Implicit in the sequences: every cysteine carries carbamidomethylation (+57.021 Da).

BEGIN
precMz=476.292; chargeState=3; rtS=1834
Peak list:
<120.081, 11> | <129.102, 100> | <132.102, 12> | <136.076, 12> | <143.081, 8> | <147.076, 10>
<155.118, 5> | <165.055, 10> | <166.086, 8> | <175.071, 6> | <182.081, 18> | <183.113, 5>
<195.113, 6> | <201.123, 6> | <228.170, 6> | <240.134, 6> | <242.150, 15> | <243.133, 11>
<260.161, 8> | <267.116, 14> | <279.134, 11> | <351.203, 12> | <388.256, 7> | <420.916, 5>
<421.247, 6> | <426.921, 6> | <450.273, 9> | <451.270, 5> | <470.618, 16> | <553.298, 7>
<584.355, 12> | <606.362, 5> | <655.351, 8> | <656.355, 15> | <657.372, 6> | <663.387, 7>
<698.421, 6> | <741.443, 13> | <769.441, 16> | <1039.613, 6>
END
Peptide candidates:
1. KALQEKVEIKQL (0.90)
Molecular formula: C64H115N17O19 | Theoretical neutral mass: 1425.8555 Da | Share of listed intensity explained: 23% | Backbone bonds with an ion: 4 of 11 | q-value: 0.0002 | From protein: X-ray repair cross-complementing protein 5 (XRCC5, P13010) | Order not fixed by the main ion series: K1-K6, V7-I9
Fragment assignments: 132.102 = y1, 260.161 = y2, 388.256 = y3, 698.421 = b6, 1039.613 = b9, 584.355 = b10++, 242.150 = y2-H2O, 243.133 = y2-NH3, 183.113 = b2-NH3, 553.298 = b5-NH3, 470.618 = precursor-NH3+++
Probably mixed in: SSNGGVVKGF, 2+, precursor 476.25. Ions: 166.086 = y1, 175.071 = b2, 351.203 = y3, 450.273 = y4, 606.362 = y6, 663.387 = y7

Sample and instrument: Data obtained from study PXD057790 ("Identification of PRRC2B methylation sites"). The sample under study is from Homo sapiens. Conditions of this sample: strain: HEK 293T; extract: chymotrypsin digest. Proteins were digested with chymotrypsin. How were the spectra acquired? On Q Exactive, using HCD.